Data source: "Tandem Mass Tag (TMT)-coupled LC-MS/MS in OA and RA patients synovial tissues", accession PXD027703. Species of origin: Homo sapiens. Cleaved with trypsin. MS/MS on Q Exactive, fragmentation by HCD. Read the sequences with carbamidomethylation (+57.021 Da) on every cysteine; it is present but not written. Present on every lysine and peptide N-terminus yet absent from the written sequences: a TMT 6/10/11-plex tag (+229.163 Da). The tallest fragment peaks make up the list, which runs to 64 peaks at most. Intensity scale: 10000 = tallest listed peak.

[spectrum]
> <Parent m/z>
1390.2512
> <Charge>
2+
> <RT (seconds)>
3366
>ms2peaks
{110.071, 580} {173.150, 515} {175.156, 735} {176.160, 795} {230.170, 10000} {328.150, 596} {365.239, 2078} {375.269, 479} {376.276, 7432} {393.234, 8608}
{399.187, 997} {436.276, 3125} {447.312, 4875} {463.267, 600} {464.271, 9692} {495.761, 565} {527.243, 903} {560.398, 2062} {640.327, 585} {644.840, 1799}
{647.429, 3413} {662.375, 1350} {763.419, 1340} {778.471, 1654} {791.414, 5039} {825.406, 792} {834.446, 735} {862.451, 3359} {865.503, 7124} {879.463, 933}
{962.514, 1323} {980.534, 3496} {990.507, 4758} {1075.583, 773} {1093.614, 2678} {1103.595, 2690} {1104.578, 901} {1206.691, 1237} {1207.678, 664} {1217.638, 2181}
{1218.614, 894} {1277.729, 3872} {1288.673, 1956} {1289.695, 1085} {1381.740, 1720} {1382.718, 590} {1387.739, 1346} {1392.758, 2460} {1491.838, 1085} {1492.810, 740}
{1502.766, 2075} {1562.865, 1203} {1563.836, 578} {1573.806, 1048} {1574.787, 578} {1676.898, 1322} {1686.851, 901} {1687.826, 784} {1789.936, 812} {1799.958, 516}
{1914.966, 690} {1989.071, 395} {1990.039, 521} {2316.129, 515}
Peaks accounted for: whole tag = 230.170; int(PTE) = 328.150; a1 = 365.239; y1 = 376.276; b1 = 393.234; int(APTE) = 399.187; a2 = 436.276; y2 = 447.312; b2 = 464.271; int(PTEAQ) = 527.243; y3 = 560.398; int(PTEAQL) = 640.327; y4 = 647.429; b4 = 662.375; a5 = 763.419; y5 = 778.471; b5 = 791.414; b6 = 862.451; y6 = 865.503; y7-18 = 962.514; y7 = 980.534; b7 = 990.507; y8 = 1093.614; b8 = 1103.595; y9 = 1206.691; b9 = 1217.638; y10 = 1277.729; b10 = 1288.673; precursor-17^2 = 1381.740; b11 = 1387.739; y11 = 1392.758; y12 = 1491.838; b12 = 1502.766; y13 = 1562.865; b13 = 1573.806; y14 = 1676.898; b15 = 1799.958; y17 = 1989.071
Leading candidate: YAPTEAQLNAVDALIDSMSLAK (firm)
Molecular formula: C117[13C]8H205N27[15N]2O39S
Intensity explained: 85%
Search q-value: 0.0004
Order not shown by the fragments: P3-T4